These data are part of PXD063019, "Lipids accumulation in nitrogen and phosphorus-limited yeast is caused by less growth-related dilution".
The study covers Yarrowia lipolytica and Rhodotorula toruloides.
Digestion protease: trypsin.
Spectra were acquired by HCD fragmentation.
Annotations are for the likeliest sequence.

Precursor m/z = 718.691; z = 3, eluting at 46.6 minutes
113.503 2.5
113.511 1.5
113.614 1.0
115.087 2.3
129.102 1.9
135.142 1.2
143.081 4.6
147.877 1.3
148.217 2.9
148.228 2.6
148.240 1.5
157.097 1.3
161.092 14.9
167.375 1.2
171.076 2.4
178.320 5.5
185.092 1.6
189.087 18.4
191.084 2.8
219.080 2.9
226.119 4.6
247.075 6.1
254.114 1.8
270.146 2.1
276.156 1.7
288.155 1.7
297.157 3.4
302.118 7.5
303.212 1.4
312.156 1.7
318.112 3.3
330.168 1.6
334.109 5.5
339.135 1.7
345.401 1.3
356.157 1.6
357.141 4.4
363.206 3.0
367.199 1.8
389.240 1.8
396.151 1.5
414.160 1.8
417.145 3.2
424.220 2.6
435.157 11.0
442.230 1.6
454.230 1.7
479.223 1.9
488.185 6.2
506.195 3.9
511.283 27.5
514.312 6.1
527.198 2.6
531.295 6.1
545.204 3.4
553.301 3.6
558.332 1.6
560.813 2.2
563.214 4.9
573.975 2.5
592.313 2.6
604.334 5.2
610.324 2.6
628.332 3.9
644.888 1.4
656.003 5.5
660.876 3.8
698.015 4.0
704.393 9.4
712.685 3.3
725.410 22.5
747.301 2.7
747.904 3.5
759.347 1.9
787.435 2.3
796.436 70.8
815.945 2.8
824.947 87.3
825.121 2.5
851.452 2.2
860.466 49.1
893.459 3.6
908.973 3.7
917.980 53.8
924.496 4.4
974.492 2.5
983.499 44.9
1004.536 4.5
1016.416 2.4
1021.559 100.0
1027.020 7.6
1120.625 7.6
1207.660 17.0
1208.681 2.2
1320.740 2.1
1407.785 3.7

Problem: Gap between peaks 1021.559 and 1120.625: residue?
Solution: The peaks are 99.066 apart, matching valine (V) with residue mass 99.068.

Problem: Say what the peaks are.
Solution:
* 303.212 = y2+
* 514.312 = y4+
* 725.410 = y6+
* 363.206 = y6++
* 924.496 = y8+
* 1021.559 = y9+
* 511.283 = y9++
* 1120.625 = y10+
* 560.813 = y10++
* 1207.660 = y11+
* 604.334 = y11++
* 1320.740 = y12+
* 660.876 = y12++
* 1407.785 = y13+
* 704.393 = y13++
* 747.904 = y14++
* 824.947 = y16++
* 860.466 = y17++
* 917.980 = y18++
* 983.499 = y19++
* 656.003 = y19+++
* 1027.020 = y20++
* 189.087 = b2+
* 435.157 = b4+
* 506.195 = b5+
* 563.214 = b6+
* 747.301 = b8+
* 129.102 = y1-H2O+
* 1004.536 = y9-NH3+
* 787.435 = y15-H2O++
* 815.945 = y16-H2O++
* 851.452 = y17-H2O++
* 908.973 = y18-H2O++
* 974.492 = y19-H2O++
* 171.076 = b2-H2O+
* 302.118 = b3-H2O+
* 417.145 = b4-H2O+
* 488.185 = b5-H2O+
* 545.204 = b6-H2O+
* 161.092 = a2+
* 712.685 = precursor-H2O+++
* 157.097 = internal PS-CO
* 185.092 = internal PS
* 191.084 = internal SM-CO
* 219.080 = internal SM
* 226.119 = internal PQ
* 247.075 = internal MD
* 270.146 = internal SSL-H2O
* 288.155 = internal SSL
* 297.157 = internal PQA
* 318.112 = internal MDA
* 334.109 = internal SMD

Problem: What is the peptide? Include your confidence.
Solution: TSMDAGPSSLSVPQAPNPNRK
Chance of being right: 0.99